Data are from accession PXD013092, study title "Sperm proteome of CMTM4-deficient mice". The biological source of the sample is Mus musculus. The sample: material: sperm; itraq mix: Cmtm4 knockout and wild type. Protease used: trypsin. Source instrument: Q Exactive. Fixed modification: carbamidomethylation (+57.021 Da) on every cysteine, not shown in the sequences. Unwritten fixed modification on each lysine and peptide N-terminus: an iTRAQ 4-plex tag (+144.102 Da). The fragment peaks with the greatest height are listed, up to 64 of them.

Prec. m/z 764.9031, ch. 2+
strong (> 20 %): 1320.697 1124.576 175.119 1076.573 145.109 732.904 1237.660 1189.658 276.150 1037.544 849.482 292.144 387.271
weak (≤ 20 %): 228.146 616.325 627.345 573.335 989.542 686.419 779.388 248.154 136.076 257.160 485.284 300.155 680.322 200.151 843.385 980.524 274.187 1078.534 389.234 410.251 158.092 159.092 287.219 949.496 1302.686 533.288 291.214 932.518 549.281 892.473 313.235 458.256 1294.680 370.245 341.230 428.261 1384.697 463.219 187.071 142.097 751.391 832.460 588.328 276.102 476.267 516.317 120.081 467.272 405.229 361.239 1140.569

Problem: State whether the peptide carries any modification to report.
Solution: Yes, record oxidation on M1.

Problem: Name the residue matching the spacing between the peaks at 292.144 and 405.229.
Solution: With a residue mass of 113.084, leucine or isoleucine (L/I) matches the gap of 113.085.

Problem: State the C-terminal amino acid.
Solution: Arginine, i.e. R.

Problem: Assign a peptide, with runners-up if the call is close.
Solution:
- M[Oxidation]ISGMYLGEIVR	almost certain, 99%

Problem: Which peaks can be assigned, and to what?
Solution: 175.12 is y1 +R; 274.19 is y2 +V; 387.27 is y3 +I; 516.32 is y4 +E; 573.34 is y5 +G; 686.42 is y6 +L; 849.48 is y7 +Y; 980.52 is y8 +M; 1037.54 is y9 +G; 1124.58 is y10 +S; 1237.66 is y11 +I; 292.14 is b1 +M[Oxidation]; 405.23 is b2 +I; 549.28 is b4 +SG; 680.32 is b5 +M; 843.39 is b6 +Y; 158.09 is y1-17; 257.16 is y2-17; 370.25 is y3-17; 832.46 is y7-17; 341.23 is b2-64; 428.26 is b3-64; 485.28 is b4-64; 616.33 is b5-64; 779.39 is b6-64; 892.47 is b7-64; 949.50 is b8-64; 1078.53 is b9-64; 732.90 is parent-64^2+; 276.10 is internal SGM; 300.16 is internal LGE; 463.22 is internal YLGE; 136.08 is immonium Y; 145.11 is intact tag

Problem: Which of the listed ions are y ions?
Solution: y1, y2, y3, y4, y5, y6, y7, y8, y9, y10 and y11.